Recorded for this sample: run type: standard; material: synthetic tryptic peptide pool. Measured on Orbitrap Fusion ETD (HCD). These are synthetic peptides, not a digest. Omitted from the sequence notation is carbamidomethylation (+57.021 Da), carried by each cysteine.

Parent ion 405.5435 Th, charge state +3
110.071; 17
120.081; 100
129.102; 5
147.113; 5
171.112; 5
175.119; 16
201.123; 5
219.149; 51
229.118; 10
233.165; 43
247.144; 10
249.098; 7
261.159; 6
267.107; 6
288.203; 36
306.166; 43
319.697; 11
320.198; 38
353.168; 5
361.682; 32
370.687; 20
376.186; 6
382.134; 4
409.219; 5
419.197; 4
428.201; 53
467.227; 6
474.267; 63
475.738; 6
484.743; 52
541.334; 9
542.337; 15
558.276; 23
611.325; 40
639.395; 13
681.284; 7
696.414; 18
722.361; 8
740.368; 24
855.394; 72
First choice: VFIDEHGEIR
Chance of being right: 0.99
Chemical formula: C54H83N15O17
Mass error: -0.4 ppm
Bonds covered: 8 of 9
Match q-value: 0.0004
Observed mass: 1213.609 Da
Cleavage: one end was not made by the enzyme
Explained peaks: immonium H (110.071); immonium F (120.081); y1+ (175.119); int. ID-CO (201.123); a2+ (219.149); int. ID (229.118); int. FI-CO (233.165); b2+ (247.144); int. EH-H2O (249.098); int. FI (261.159); int. EH (267.107); y2+ (288.203); y5++ (306.166); y6-H2O++ (361.682); y6++ (370.687); int. FID (376.186); int. DEH (382.134); y7-H2O++ (419.197); y7++ (428.201); y4+ (474.267); y8-H2O++ (475.738); y8++ (484.743); y9++ (558.276); y5+ (611.325); y6-H2O+ (722.361); y6+ (740.368); y7+ (855.394)